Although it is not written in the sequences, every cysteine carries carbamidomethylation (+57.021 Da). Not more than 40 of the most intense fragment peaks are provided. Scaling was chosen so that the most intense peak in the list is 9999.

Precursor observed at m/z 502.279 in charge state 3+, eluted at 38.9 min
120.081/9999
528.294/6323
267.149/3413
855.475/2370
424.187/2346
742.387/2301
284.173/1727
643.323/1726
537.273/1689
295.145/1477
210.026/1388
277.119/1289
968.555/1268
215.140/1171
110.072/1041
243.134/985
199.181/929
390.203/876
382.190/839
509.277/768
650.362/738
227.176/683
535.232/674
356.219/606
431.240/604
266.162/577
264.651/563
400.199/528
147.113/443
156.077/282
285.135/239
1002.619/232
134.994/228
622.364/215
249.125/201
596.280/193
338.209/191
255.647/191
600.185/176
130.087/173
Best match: FFEIILVDPFHK - 99%
PTMs: none | Theoretical neutral mass: 1503.8126 Da | Backbone bonds with an ion: 10 of 11 | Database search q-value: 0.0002 | Source protein: Ribosomal protein L15 (ACA1_058770, L8GYM5)
Ions assigned: 147.113 -> y1; 284.173 -> y2; 431.240 -> y3; 528.294 -> y4; 264.651 -> y4(2+); 643.323 -> y5; 742.387 -> y6; 855.475 -> y7; 968.555 -> y8; 295.145 -> b2; 424.187 -> b3; 537.273 -> b4; 650.362 -> b5; 130.087 -> y1-NH3; 266.162 -> y2-H2O; 267.149 -> a2; 509.277 -> a4; 622.364 -> a5; 199.181 -> int(II-CO); 215.140 -> int(EI-CO); 227.176 -> int(II); 243.134 -> int(EI); 249.125 -> int(FE-CO); 277.119 -> int(FE); 285.135 -> int(FH); 338.209 -> int(EII-H2O); 356.219 -> int(EII); 382.190 -> int(PFH); 390.203 -> int(FEI); 110.072 -> imm H; 120.081 -> imm F

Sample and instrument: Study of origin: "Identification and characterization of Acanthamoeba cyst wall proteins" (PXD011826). Species sampled: Acanthamoeba castellanii str. Neff. Recorded for this sample: strain: Neff; material: purified mature cyst walls. Enzymatic digestion was performed using trypsin.